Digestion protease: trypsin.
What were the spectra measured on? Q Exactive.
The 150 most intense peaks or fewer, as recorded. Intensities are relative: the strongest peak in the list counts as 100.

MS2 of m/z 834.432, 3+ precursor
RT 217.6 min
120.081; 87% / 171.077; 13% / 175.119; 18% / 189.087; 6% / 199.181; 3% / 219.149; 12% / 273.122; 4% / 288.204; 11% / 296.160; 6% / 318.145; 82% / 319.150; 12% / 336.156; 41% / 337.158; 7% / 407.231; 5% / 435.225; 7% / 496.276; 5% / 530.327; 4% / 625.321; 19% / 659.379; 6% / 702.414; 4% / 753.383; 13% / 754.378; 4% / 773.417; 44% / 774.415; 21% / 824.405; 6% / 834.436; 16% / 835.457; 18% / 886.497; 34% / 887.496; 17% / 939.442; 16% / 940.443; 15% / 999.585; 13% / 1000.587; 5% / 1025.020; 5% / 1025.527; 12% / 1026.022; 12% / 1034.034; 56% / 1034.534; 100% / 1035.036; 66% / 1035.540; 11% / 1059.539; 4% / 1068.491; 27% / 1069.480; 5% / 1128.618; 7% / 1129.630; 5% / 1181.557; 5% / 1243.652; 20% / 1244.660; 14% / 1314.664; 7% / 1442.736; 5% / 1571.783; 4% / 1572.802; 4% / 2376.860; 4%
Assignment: STFVPPTSLEQADELINEELLR
P(correct): 0.99
Modifications: none
Chemical formula: C110H177N27O39
Calculated mass: 2500.2697 Da
Share of listed intensity explained: 84%
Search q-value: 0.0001
Observed mass: 2500.274 Da
Marked peaks: 175.12 y1 +R, 288.20 y2 +L, 530.33 y4 +EL, 659.38 y5 +E, 773.42 y6 +N, 886.50 y7 +I, 999.59 y8 +L, 1128.62 y9 +E, 1243.65 y10 +D, 1442.74 y12 +QA, 1571.78 y13 +E, 1034.03 y18 2+, 189.09 b2 +ST, 336.16 b3 +F, 435.23 b4 +V, 1059.54 b10, 1025.02 y18-H2O 2+, 1025.53 y18-NH3 2+, 171.08 b2-H2O, 318.15 b3-H2O, 407.23 a4, 834.44 precursor 3+, 296.16 int. PPT, 496.28 int. PPTSL, 625.32 int. PPTSLE, 120.08 immonium F, 319.15 b3-H2O M+1, 337.16 b3 M+1, 774.42 y6 M+1, 887.50 y7 M+1, 1000.59 y8 M+1, 1026.02 y18-NH3 2+ M+1, 1034.53 y18 2+ M+1, 1035.04 y18 2+ M+2, 1035.54 y18 2+ M+3, 1129.63 y9 M+1, 1244.66 y10 M+1